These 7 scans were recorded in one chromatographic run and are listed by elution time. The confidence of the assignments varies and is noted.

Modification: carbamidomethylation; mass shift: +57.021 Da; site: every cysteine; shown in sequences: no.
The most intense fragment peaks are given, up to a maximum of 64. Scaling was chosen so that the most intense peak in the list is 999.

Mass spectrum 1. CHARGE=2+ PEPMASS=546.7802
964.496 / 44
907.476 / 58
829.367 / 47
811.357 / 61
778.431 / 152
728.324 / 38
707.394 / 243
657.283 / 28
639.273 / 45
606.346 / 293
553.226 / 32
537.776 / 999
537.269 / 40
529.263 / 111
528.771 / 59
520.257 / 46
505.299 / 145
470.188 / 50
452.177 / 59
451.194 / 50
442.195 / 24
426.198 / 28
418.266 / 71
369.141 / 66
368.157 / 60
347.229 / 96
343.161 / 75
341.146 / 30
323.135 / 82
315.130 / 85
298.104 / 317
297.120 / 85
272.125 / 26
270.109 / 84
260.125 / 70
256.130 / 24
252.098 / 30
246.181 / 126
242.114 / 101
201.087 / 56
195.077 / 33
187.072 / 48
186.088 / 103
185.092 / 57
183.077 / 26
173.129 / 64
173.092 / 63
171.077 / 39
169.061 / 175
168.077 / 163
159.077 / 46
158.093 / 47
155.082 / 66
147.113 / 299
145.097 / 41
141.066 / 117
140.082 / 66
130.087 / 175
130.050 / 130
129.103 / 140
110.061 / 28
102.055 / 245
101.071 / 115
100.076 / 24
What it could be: {"QGEATTSATVK": "almost certain"}
Assigned peaks:
964.496 / 44 <y10>
907.476 / 58 <y9>
829.367 / 47 <b9-H2O>
811.357 / 61 <?>
778.431 / 152 <y8>
728.324 / 38 <b8-H2O>
707.394 / 243 <y7>
657.283 / 28 <b7-H2O>
639.273 / 45 <?>
606.346 / 293 <y6>
553.226 / 32 <?>
537.776 / 999 <precursor-H2O++>
537.269 / 40 <?>
529.263 / 111 <?>
528.771 / 59 <?>
520.257 / 46 <?>
505.299 / 145 <y5>
470.188 / 50 <b5-NH3>
452.177 / 59 <?>
451.194 / 50 <?>
442.195 / 24 <?>
426.198 / 28 <?>
418.266 / 71 <y4>
369.141 / 66 <b4-NH3>
368.157 / 60 <b4-H2O>
347.229 / 96 <y3>
343.161 / 75 <?>
341.146 / 30 <?>
323.135 / 82 <?>
315.130 / 85 <b3>
298.104 / 317 <b3-NH3>
297.120 / 85 <b3-H2O>
272.125 / 26 <?>
270.109 / 84 <?>
260.125 / 70 <int(TSA)>
256.130 / 24 <?>
252.098 / 30 <?>
246.181 / 126 <y2>
242.114 / 101 <int(TSA-H2O)>
201.087 / 56 <int(EA)>
195.077 / 33 <?>
187.072 / 48 <int(GE)>
186.088 / 103 <b2>
185.092 / 57 <?>
183.077 / 26 <int(EA-H2O)>
173.129 / 64 <?>
173.092 / 63 <int(AT)>
171.077 / 39 <?>
169.061 / 175 <b2-NH3>
168.077 / 163 <b2-H2O>
159.077 / 46 <int(SA)>
158.093 / 47 <a2>
155.082 / 66 <int(AT-H2O)>
147.113 / 299 <y1>
145.097 / 41 <int(AT-CO)>
141.066 / 117 <int(SA-H2O)>
140.082 / 66 <?>
130.087 / 175 <y1-NH3>
130.050 / 130 <?>
129.103 / 140 <y1-H2O>
110.061 / 28 <?>
102.055 / 245 <imm E>
101.071 / 115 <a1>
100.076 / 24 <?>

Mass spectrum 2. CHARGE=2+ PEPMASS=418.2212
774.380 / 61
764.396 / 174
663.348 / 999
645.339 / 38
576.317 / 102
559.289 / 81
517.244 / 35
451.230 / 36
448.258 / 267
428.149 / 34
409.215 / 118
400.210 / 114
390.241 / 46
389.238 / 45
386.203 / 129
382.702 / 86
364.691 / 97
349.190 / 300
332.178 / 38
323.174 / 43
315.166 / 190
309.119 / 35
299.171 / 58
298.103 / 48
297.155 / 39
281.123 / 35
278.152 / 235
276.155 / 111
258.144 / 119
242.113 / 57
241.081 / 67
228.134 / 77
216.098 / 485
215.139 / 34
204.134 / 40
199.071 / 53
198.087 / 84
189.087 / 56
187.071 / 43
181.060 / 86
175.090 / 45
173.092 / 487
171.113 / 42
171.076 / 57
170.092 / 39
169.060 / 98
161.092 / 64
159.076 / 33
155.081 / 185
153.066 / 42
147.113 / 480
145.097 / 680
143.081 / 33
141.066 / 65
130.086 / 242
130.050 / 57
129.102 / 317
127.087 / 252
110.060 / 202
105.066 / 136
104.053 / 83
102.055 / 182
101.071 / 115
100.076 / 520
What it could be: {"ATSQVAMK": "almost certain"}
Assigned peaks:
774.380 / 61 <?>
764.396 / 174 <y7>
663.348 / 999 <y6>
645.339 / 38 <y6-H2O>
576.317 / 102 <y5>
559.289 / 81 <y5-NH3>
517.244 / 35 <?>
451.230 / 36 <?>
448.258 / 267 <y4>
428.149 / 34 <?>
409.215 / 118 <precursor-H2O++>
400.210 / 114 <?>
390.241 / 46 <?>
389.238 / 45 <?>
386.203 / 129 <int(SQVA)>
382.702 / 86 <y7++>
364.691 / 97 <?>
349.190 / 300 <y3>
332.178 / 38 <y6++>
323.174 / 43 <y6-H2O++>
315.166 / 190 <int(SQV)>
309.119 / 35 <?>
299.171 / 58 <int(QVA)>
298.103 / 48 <?>
297.155 / 39 <int(SQV-H2O)>
281.123 / 35 <?>
278.152 / 235 <y2>
276.155 / 111 <?>
258.144 / 119 <?>
242.113 / 57 <b3-H2O>
241.081 / 67 <?>
228.134 / 77 <int(QV)>
216.098 / 485 <int(SQ)>
215.139 / 34 <?>
204.134 / 40 <?>
199.071 / 53 <?>
198.087 / 84 <int(SQ-H2O)>
189.087 / 56 <int(TS)>
187.071 / 43 <?>
181.060 / 86 <?>
175.090 / 45 <?>
173.092 / 487 <b2>
171.113 / 42 <int(VA)>
171.076 / 57 <int(TS-H2O)>
170.092 / 39 <?>
169.060 / 98 <?>
161.092 / 64 <int(TS-CO)>
159.076 / 33 <?>
155.081 / 185 <b2-H2O>
153.066 / 42 <?>
147.113 / 480 <y1>
145.097 / 680 <a2>
143.081 / 33 <?>
141.066 / 65 <?>
130.086 / 242 <y1-NH3>
130.050 / 57 <?>
129.102 / 317 <y1-H2O>
127.087 / 252 <?>
110.060 / 202 <?>
105.066 / 136 <?>
104.053 / 83 <imm M>
102.055 / 182 <?>
101.071 / 115 <imm Q>
100.076 / 520 <?>

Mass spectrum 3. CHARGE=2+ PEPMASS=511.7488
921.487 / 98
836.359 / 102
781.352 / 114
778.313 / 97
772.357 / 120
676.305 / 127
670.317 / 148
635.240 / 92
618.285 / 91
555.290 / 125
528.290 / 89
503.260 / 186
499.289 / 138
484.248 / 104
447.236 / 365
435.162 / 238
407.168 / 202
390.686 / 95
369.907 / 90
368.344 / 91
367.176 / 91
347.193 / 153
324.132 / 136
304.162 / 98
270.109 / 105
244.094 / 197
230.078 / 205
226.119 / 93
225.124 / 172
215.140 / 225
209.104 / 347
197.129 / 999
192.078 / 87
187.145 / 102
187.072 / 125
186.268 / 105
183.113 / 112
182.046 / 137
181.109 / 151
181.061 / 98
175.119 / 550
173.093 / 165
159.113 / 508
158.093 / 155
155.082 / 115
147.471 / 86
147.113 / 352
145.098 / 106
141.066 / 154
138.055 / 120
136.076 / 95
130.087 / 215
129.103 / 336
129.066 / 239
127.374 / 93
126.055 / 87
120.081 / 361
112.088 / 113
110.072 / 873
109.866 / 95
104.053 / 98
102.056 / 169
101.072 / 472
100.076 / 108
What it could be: {"(-17.03)-QLQDAHAEK": "almost certain"}
Assigned peaks:
921.487 / 98 <?>
836.359 / 102 <?>
781.352 / 114 <y7-NH3>
778.313 / 97 <?>
772.357 / 120 <?>
676.305 / 127 <b6>
670.317 / 148 <y6>
635.240 / 92 <?>
618.285 / 91 <?>
555.290 / 125 <y5>
528.290 / 89 <?>
503.260 / 186 <?>
499.289 / 138 <?>
484.248 / 104 <y4>
447.236 / 365 <?>
435.162 / 238 <?>
407.168 / 202 <?>
390.686 / 95 <y7-H2O++>
369.907 / 90 <?>
368.344 / 91 <?>
367.176 / 91 <?>
347.193 / 153 <y3>
324.132 / 136 <int(DAH)>
304.162 / 98 <?>
270.109 / 105 <?>
244.094 / 197 <?>
230.078 / 205 <?>
226.119 / 93 <?>
225.124 / 172 <b2>
215.140 / 225 <?>
209.104 / 347 <?>
197.129 / 999 <a2>
192.078 / 87 <?>
187.145 / 102 <?>
187.072 / 125 <?>
186.268 / 105 <?>
183.113 / 112 <?>
182.046 / 137 <?>
181.109 / 151 <?>
181.061 / 98 <?>
175.119 / 550 <?>
173.093 / 165 <?>
159.113 / 508 <?>
158.093 / 155 <?>
155.082 / 115 <?>
147.471 / 86 <?>
147.113 / 352 <y1>
145.098 / 106 <?>
141.066 / 154 <?>
138.055 / 120 <?>
136.076 / 95 <?>
130.087 / 215 <y1-NH3>
129.103 / 336 <y1-H2O>
129.066 / 239 <?>
127.374 / 93 <?>
126.055 / 87 <?>
120.081 / 361 <?>
112.088 / 113 <?>
110.072 / 873 <imm H>
109.866 / 95 <?>
104.053 / 98 <?>
102.056 / 169 <imm E>
101.072 / 472 <imm Q>
100.076 / 108 <?>

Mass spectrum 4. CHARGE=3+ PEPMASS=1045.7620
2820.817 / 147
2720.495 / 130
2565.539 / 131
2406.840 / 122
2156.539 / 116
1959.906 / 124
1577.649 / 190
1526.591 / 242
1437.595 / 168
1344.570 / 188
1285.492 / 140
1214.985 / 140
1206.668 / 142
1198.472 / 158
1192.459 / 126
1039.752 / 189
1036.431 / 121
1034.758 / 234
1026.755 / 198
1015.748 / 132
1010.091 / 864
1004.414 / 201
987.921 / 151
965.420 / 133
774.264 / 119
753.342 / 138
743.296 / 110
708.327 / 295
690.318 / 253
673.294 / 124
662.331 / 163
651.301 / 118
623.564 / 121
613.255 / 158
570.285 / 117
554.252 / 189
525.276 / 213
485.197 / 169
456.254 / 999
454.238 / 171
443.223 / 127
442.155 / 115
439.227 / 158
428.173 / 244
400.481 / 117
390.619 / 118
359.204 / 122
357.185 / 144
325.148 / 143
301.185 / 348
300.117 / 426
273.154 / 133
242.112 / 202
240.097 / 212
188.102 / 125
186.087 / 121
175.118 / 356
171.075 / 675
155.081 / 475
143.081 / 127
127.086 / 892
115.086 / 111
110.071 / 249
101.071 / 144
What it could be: no reliable match

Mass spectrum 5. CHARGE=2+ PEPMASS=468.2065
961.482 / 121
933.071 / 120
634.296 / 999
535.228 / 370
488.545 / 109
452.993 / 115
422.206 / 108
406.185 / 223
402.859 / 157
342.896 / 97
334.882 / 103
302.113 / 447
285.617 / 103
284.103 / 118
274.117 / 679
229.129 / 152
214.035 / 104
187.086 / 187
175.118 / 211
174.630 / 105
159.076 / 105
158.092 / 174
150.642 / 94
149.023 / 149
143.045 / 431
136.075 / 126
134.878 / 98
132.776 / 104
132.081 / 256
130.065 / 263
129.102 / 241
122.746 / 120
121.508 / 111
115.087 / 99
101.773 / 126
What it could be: {"DWVECAR": "highly likely"}
Assigned peaks:
961.482 / 121 <?>
933.071 / 120 <?>
634.296 / 999 <y5>
535.228 / 370 <y4>
488.545 / 109 <?>
452.993 / 115 <?>
422.206 / 108 <?>
406.185 / 223 <y3>
402.859 / 157 <?>
342.896 / 97 <?>
334.882 / 103 <?>
302.113 / 447 <b2>
285.617 / 103 <?>
284.103 / 118 <b2-H2O>
274.117 / 679 <a2>
229.129 / 152 <y2-NH3>
214.035 / 104 <?>
187.086 / 187 <?>
175.118 / 211 <y1>
174.630 / 105 <?>
159.076 / 105 <?>
158.092 / 174 <y1-NH3>
150.642 / 94 <?>
149.023 / 149 <?>
143.045 / 431 <?>
136.075 / 126 <?>
134.878 / 98 <?>
132.776 / 104 <?>
132.081 / 256 <?>
130.065 / 263 <?>
129.102 / 241 <?>
122.746 / 120 <?>
121.508 / 111 <?>
115.087 / 99 <?>
101.773 / 126 <?>

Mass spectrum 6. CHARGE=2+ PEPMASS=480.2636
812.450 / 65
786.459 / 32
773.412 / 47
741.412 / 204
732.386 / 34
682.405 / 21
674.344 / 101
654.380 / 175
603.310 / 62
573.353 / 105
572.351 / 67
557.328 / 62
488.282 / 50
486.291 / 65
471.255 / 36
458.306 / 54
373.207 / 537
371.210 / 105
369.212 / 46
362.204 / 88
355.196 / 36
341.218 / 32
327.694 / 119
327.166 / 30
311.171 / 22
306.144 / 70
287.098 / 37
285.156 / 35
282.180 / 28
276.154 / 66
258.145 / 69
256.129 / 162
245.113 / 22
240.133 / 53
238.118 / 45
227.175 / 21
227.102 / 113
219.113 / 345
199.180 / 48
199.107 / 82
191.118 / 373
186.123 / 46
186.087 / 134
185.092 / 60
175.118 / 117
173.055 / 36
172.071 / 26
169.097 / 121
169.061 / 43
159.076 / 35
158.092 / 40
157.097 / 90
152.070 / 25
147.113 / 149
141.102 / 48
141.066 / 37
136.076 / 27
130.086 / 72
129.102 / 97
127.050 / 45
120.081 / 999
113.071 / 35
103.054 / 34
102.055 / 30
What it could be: {"FASPAIPEK": "almost certain"}
Assigned peaks:
812.450 / 65 <y8>
786.459 / 32 <?>
773.412 / 47 <?>
741.412 / 204 <y7>
732.386 / 34 <?>
682.405 / 21 <?>
674.344 / 101 <?>
654.380 / 175 <y6>
603.310 / 62 <?>
573.353 / 105 <?>
572.351 / 67 <?>
557.328 / 62 <y5>
488.282 / 50 <?>
486.291 / 65 <y4>
471.255 / 36 <precursor-H2O++>
458.306 / 54 <?>
373.207 / 537 <y3>
371.210 / 105 <y7++>
369.212 / 46 <int(SPAI)>
362.204 / 88 <y7-H2O++>
355.196 / 36 <y3-H2O>
341.218 / 32 <?>
327.694 / 119 <y6++>
327.166 / 30 <int(ASPA)>
311.171 / 22 <?>
306.144 / 70 <b3>
287.098 / 37 <?>
285.156 / 35 <?>
282.180 / 28 <int(PAI)>
276.154 / 66 <y2>
258.145 / 69 <y2-H2O>
256.129 / 162 <int(ASP)>
245.113 / 22 <?>
240.133 / 53 <?>
238.118 / 45 <int(ASP-H2O)>
227.175 / 21 <?>
227.102 / 113 <int(PE)>
219.113 / 345 <b2>
199.180 / 48 <?>
199.107 / 82 <int(PE-CO)>
191.118 / 373 <a2>
186.123 / 46 <?>
186.087 / 134 <?>
185.092 / 60 <int(SP)>
175.118 / 117 <?>
173.055 / 36 <?>
172.071 / 26 <?>
169.097 / 121 <int(PA)>
169.061 / 43 <?>
159.076 / 35 <int(AS)>
158.092 / 40 <?>
157.097 / 90 <int(SP-CO)>
152.070 / 25 <?>
147.113 / 149 <y1>
141.102 / 48 <int(PA-CO)>
141.066 / 37 <int(AS-H2O)>
136.076 / 27 <?>
130.086 / 72 <y1-NH3>
129.102 / 97 <y1-H2O>
127.050 / 45 <?>
120.081 / 999 <imm F>
113.071 / 35 <?>
103.054 / 34 <?>
102.055 / 30 <imm E>
Apparently also in the isolation window: ANVADALER [z=2] - y1 (175.118), b2 (186.087), b3 (285.156), y4 (488.282), y5 (603.310), y6 (674.344), y7 (773.412)

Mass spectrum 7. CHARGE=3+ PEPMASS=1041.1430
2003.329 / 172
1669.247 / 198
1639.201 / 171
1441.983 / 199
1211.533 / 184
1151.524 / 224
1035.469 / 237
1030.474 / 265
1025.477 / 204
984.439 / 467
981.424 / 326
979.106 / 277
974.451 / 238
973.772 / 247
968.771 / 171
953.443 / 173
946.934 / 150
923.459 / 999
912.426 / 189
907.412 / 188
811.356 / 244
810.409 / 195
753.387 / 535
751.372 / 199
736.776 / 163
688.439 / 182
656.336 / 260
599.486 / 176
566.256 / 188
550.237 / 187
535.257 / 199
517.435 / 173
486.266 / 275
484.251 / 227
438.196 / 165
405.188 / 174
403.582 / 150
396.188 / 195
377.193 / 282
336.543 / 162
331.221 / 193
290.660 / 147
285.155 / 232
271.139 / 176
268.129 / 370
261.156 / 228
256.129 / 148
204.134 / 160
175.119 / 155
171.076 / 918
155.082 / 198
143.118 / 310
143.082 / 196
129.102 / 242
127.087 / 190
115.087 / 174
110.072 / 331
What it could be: unassigned

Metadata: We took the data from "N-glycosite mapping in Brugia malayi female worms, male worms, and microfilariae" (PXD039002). Sample organism: Brugia malayi. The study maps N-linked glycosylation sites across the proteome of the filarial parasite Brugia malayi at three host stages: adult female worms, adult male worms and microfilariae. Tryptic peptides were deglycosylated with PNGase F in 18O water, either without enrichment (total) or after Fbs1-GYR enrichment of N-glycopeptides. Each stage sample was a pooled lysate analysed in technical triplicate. Worm lysis in SDS/DTT, FASP trypsin digestion, optional Fbs1-GYR N-glycopeptide enrichment, PNGase F deglycosylation in 18O water; nanoLC C18 (Aurora 25 cm) 180 min gradient, Q Exactive, top-10 stepped-energy HCD, technical triplicates. Sample conditions: material: whole worms; time: adult male; treatment: PNGase F deglycosylation in 18O water; extract: total tryptic peptides (no enrichment). The digestion used trypsin. Instrument = Q Exactive.